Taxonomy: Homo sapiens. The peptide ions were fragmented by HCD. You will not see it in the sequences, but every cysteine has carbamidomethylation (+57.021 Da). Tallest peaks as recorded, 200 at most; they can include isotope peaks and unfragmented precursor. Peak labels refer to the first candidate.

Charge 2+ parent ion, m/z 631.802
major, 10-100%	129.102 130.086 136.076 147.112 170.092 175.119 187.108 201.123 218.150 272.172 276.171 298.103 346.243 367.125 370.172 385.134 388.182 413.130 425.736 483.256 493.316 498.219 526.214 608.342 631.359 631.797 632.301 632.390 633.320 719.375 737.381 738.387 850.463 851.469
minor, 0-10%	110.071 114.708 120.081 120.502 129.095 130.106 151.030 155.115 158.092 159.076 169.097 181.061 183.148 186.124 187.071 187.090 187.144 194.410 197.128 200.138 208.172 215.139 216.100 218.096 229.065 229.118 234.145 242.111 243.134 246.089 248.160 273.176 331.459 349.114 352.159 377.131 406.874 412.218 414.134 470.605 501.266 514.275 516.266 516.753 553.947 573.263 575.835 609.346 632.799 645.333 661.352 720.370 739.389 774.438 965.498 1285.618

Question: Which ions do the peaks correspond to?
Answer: y1 +K (147.112), y2 +A (218.150), y3 +K (346.243), y4 +F (493.316), y5 +D (608.342), y6 +E (737.381), y7 +I (850.463), y7++ (425.736), y8 +D (965.498), y8++ (483.256), b3 +[Gln->pyro-Glu]-QDA (298.103), b4 +D (413.130), b5 +I (526.214), y1-H2O (129.102), y1-NH3 (130.086), y2-H2O (200.138), y2-NH3 (201.123), y6-H2O (719.375), a4 (385.134), a5 (498.219), parent++ (631.797), internal DA-CO (159.076), internal DA (187.071), internal IE-CO (215.139), internal DI (229.118), internal IE (243.134), internal FK (276.171), imm(F) (120.081), y1-H2O isotope (130.106), b4 isotope (414.134), y5 isotope (609.346), parent++ isotope (632.301), parent++ 2nd isotope (632.799), y6 isotope (738.387), y6 2nd isotope (739.389), y7 isotope (851.469)

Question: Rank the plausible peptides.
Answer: [Gln->pyro-Glu]-QDADIEDFKAK
Assignment confidence: firm

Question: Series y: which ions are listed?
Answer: y1, y2, y3, y4, y5, y6, y7 and y8.

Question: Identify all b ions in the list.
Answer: b3, b4 and b5.

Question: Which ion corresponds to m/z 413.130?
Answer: m/z: 413.130 | Ion: b4 | Description: the first 4 residues (QDAD), charge 1+